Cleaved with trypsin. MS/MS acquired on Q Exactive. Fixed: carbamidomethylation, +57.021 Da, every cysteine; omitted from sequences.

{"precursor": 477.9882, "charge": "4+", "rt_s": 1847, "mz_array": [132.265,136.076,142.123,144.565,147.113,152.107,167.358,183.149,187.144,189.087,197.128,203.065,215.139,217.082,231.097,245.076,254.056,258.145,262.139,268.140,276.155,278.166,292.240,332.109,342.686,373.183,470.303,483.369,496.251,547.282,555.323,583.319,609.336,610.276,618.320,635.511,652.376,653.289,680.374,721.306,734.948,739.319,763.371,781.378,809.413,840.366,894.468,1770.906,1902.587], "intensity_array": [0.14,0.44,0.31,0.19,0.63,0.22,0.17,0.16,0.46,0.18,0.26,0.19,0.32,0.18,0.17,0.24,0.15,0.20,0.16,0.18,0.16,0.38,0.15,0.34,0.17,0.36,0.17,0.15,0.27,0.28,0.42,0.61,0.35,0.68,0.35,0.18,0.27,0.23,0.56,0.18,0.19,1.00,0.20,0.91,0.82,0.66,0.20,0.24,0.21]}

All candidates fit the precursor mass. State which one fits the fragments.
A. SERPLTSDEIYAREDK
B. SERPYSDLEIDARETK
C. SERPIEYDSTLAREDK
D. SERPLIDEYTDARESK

A, which is SERPLTSDEIYAREDK. Matching the b and y ions to the spectrum gives 10 for A, 4 for B, 7 for C and 4 for D.

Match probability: 0.99
Marked peaks: y1 = 147.113, y2 = 262.139, y4 = 547.282, y5 = 618.320, y6 = 781.378, y7 = 894.468, b2 = 217.082, b3 = 373.183, b5 = 583.319, b6²⁺ = 342.686, y6-H2O = 763.371, a2 = 189.087, a5 = 555.323, SDE internal = 332.109, imm(Y) = 136.076